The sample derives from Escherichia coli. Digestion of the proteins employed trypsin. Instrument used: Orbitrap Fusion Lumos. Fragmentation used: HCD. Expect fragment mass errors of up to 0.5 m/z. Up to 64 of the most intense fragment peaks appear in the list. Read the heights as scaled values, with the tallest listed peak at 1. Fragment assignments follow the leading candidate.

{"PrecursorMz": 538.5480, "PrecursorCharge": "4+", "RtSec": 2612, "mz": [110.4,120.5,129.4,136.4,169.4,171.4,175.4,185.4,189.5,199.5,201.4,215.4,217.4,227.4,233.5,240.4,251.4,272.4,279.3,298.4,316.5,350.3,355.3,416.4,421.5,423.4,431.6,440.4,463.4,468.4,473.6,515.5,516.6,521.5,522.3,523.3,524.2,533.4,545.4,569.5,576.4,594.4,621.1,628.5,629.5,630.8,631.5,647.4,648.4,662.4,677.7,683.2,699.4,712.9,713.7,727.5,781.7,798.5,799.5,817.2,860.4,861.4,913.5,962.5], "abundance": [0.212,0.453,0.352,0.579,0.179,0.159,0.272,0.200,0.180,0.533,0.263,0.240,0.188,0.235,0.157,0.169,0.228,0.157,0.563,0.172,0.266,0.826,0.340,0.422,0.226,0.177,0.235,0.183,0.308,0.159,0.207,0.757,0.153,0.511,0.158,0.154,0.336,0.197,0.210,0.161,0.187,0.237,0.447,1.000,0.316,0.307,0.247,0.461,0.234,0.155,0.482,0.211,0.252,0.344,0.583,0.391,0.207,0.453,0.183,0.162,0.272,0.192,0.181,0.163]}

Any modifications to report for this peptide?
Negative.

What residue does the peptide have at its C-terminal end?
It is arginine (R).

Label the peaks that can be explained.
175.4 -> y1 +R | 201.4 -> y3(2+) +IL | 569.5 -> y5 +PA | 524.2 -> y9(2+) | 621.1 -> y11(2+) +GH | 677.7 -> y12(2+) +L | 712.9 -> y13(2+) +A | 781.7 -> y14(2+) +H | 521.5 -> y14(3+) | 817.2 -> y15(2+) +A | 594.4 -> y16(3+) +F | 727.5 -> b6 | 798.5 -> b7 +A | 699.4 -> a6 | 110.4 -> immonium H | 120.5 -> immonium F | 799.5 -> b7 13C

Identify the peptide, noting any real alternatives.
#1 NEQFAHALGHALHRPAILR | 0.99

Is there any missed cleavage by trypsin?
No missed cleavages.

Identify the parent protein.
Epimerase family protein YfcH (yfcH, P77775), residues 230 to 248.

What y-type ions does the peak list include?
y1, y3, y5, y9, y11, y12, y13, y14, y15 and y16.

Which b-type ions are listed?
b6 and b7.